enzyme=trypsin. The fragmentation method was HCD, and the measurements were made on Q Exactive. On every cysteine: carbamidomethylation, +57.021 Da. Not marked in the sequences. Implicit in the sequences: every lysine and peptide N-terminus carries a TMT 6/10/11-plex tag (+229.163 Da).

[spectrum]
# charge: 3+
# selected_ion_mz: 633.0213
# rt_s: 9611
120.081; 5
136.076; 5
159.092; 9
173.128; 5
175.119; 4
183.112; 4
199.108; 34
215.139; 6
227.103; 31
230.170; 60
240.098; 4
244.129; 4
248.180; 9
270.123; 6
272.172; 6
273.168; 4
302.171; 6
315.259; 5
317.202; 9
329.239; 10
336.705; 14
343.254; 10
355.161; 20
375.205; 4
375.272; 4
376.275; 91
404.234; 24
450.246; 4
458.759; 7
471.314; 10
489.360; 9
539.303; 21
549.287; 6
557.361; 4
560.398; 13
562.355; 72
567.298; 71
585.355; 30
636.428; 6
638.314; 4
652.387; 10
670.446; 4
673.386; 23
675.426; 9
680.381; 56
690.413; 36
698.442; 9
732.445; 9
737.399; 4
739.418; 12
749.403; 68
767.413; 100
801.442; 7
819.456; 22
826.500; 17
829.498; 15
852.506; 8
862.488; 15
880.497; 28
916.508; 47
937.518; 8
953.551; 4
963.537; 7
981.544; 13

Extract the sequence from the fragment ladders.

The neutral mass is 1896.042 Da for the 3+ precursor at m/z 633.0213.

y ladder (C-terminus first), start = water + proton (19.018):
y1 376.275: +357.257 = K(+229.16)
y2 562.355: +186.080 = W
y3 690.413: +128.058 = Q
y4 819.456: +129.043 = E
y5 916.508: +97.052 = P
Spacing between the final y ion and MH+: 980.54 = residues not identified by this step

Take a proton (1.007) as the start and read the b series from the N-terminus:
b1 317.202: +316.195 = S with the terminal +229.16
b2 404.234: +87.032 = S
b3 567.298: +163.064 = Y
b4 680.381: +113.083 = L/I
b5 767.413: +87.032 = S
b6 880.497: +113.084 = L/I
b7 981.544: +101.047 = T

The match is the peptide SSYLSLTPEQWK. Its calculated mass is 1896.040 Da. Caveat: nothing in these steps tells L from I.

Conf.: almost certain, 99%
Peaks accounted for:
376.275	y1
562.355	y2
690.413	y3
819.456	y4
916.508	y5
458.759	y5^2
317.202	b1
404.234	b2
567.298	b3
680.381	b4
767.413	b5
880.497	b6
981.544	b7
273.168	y2-NH3^2
673.386	y3-NH3
801.442	y4-H2O
450.246	y5-NH3^2
549.287	b3-H2O
749.403	b5-H2O
862.488	b6-H2O
963.537	b7-H2O
539.303	a3
652.387	a4
739.418	a5
852.506	a6
953.551	a7
199.108	TP internal
215.139	LT internal
227.103	PE internal
302.171	SLT internal
355.161	PEQ internal
136.076	Y immonium
159.092	W immonium
230.170	whole tag